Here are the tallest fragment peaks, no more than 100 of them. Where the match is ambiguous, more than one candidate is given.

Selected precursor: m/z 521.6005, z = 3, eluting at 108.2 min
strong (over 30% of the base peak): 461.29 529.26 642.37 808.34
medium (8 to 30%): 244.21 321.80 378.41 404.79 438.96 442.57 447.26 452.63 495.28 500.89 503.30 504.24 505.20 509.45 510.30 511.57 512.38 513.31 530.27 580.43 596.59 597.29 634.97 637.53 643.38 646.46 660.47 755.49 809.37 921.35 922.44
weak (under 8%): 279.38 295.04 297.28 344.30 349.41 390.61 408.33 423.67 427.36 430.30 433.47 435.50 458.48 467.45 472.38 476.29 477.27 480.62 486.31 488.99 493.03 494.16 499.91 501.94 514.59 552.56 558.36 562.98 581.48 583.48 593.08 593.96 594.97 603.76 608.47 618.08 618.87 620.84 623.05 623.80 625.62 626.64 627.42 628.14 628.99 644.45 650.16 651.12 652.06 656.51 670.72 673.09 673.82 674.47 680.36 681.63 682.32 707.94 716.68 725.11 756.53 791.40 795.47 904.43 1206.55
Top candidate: MYAEANQLLGDIPK
Posterior probability: 99%
Modifications: none
Calculated monoisotopic mass: 1561.7810 Da
Precursor mass error: -0.9 ppm
Matched intensity: 51%
Bond coverage: 8 of 13
Neutral mass: 1561.780 Da
Order not fixed by the main ion series: M1-Y2, A3-E4, A5-N6, G10-D11, P13-K14
Annotated peaks: 642.37: y6, 461.29: b8^2+, 529.26: y5, 808.34: b7, 921.35: b8, 404.79: b7^2+, 755.49: y7, 643.38: y6 13C, 660.47: b12^2+, 809.37: b7 13C, 634.97: y12^2+, 321.80: y6^2+, 244.21: y2, 922.44: b8 13C, 530.27: y5 13C, 442.57: y8^2+, 378.41: y7^2+, 495.28: b4, 603.76: b11^2+, 295.04: b2, 756.53: y7 13C, 680.36: b6, 1206.55: b11

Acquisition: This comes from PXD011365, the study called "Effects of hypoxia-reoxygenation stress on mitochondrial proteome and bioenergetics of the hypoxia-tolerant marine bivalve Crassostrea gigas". The sample is from Magallana gigas. The study asks how hypoxia-reoxygenation stress changes mitochondrial function and the mitochondrial proteome and phosphoproteome of the hypoxia-tolerant Pacific oyster. Gill mitochondria from oysters exposed to normoxia (control), 24 h hypoxia, or hypoxia followed by 1 h reoxygenation were analysed. Total mitochondrial proteome (n=3 per condition) and phosphoprotein-enriched fractions (n=5 per condition) were measured. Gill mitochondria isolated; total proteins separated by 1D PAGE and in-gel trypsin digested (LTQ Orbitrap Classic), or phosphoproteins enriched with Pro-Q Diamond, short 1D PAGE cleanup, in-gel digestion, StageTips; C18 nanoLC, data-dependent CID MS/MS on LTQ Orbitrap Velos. The sample: material: gill mitochondria; extract: phosphoprotein-enriched mitochondrial proteins. Protease used: trypsin. Ion dissociation was performed by CID. MS2 resolution: low (0.5 m/z tolerance).